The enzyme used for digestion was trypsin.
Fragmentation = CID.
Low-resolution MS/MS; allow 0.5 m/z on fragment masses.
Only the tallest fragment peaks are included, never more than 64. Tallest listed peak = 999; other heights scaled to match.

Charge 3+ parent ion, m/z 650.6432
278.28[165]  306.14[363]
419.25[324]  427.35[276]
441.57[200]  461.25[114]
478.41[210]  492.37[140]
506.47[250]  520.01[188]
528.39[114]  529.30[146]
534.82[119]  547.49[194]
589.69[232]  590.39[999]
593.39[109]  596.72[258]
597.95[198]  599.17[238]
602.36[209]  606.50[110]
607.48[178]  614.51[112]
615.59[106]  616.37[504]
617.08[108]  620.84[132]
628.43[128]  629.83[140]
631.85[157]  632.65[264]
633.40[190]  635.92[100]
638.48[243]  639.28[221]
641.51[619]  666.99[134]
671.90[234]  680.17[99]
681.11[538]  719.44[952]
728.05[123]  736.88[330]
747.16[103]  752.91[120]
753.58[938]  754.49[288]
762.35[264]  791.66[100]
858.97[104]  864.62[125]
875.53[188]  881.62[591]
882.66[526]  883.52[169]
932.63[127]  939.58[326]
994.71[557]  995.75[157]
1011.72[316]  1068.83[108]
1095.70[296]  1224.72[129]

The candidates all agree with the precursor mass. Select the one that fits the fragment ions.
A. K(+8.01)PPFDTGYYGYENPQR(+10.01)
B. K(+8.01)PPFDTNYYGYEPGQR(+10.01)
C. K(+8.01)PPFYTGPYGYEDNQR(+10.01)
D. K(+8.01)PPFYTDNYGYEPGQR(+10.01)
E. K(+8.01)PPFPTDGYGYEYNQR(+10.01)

Which one? E, K(+8.01)PPFPTDGYGYEYNQR(+10.01).

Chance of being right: 0.99
Assignments: y4 (590.39), y5 (719.44), b13-18(2+) (753.58), b12(2+) (681.11), b11(2+) (616.37), y12(2+) (736.88), y7 (939.58), b9 (1011.72), y3 (427.35), b9(2+) (506.47), b12-18(2+) (671.90), b4 (478.41), a5 (547.49), b11-18(2+) (607.48), y12-18(2+) (728.05), b10(2+) (534.82), y14(2+) (858.97), b7 (791.66)